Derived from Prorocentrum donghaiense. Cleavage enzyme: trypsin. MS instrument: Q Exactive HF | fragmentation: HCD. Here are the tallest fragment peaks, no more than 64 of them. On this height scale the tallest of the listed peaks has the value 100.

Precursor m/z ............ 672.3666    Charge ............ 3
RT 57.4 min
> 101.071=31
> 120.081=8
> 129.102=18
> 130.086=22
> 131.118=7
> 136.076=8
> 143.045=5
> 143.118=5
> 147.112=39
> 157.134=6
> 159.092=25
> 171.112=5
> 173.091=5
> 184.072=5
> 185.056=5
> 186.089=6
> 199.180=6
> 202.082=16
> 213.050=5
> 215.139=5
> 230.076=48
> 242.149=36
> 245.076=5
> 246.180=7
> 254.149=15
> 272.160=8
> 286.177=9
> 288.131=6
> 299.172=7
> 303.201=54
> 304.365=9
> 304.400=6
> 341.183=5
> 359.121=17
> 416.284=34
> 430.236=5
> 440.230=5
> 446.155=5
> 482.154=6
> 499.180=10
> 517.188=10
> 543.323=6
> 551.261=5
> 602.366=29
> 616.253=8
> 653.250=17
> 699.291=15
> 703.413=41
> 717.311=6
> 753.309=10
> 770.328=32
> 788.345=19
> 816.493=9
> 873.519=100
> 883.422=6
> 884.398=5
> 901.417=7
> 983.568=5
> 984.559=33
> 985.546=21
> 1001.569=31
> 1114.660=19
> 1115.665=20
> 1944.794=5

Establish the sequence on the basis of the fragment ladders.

The precursor ion (m/z 672.3666, charge 3+) has a neutral mass of 2014.078 Da.

y ions, from the C-terminus, starting at water plus a proton (19.018):
y1 147.112: +128.094 = K
y2 246.180: +99.068 = V
y3 303.201: +57.021 = G
y4 416.284: +113.083 = L/I
y5 602.366: +186.082 = W
y6 703.413: +101.047 = T
y7 816.493: +113.080 = L/I
y8 873.519: +57.026 = G
y9 1001.569: +128.050 = Q
y10 1114.660: +113.091 = L/I
Gap from the last y ion to MH+: 900.43 = a gap (residues unknown)

b series read N-terminus first; origin at a proton (1.007):
b2 230.076: +229.069 = a gap that fits D + N (order open)
b3 359.121: +129.045 = E
b4 446.155: +87.034 = S
b5 517.188: +71.033 = A
b6 616.253: +99.065 = V
b7 717.311: +101.058 = T
b8 788.345: +71.034 = A
b9 901.417: +113.072 = L/I

Together the steps give <229.069>ESAVTALLQGLTWLGVK, with each open stretch written as its mass. I and L are not distinguished.

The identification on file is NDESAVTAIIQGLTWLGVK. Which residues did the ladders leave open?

229.069: ND, 229.070 by calculation
Its calculated mass is 2014.074 Da, and the precursor gives 2014.078.

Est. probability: 99%
Explained peaks: 873.519 -> y8 | 303.201 -> y3 | 230.076 -> b2 | 703.413 -> y6 | 147.112 -> y1 | 242.149 -> int IQ | 416.284 -> y4 | 984.559 -> y9-NH3 | 770.328 -> b8-H2O | 1001.569 -> y9 | 101.071 -> immonium Q | 602.366 -> y5 | 159.092 -> immonium W | 130.086 -> y1-NH3 | 1115.665 -> y10 13C | 1114.660 -> y10 | 788.345 -> b8 | 129.102 -> y1-H2O | 359.121 -> b3 | 202.082 -> a2 | 254.149 -> int AVT-H2O | 699.291 -> b7-H2O | 499.180 -> b5-H2O | 517.188 -> b5 | 286.177 -> y3-NH3 | 816.493 -> y7 | 272.160 -> int AVT | 616.253 -> b6 | 246.180 -> y2 | 299.172 -> int IQG | 901.417 -> b9 | 717.311 -> b7 | 186.089 -> int QG | 883.422 -> b9-H2O | 446.155 -> b4 | 983.568 -> y9-H2O | 171.112 -> int AV | 143.118 -> int AV-CO | 213.050 -> b2-NH3 | 173.091 -> int TA | 245.076 -> int DE | 215.139 -> int LT | 884.398 -> b9-NH3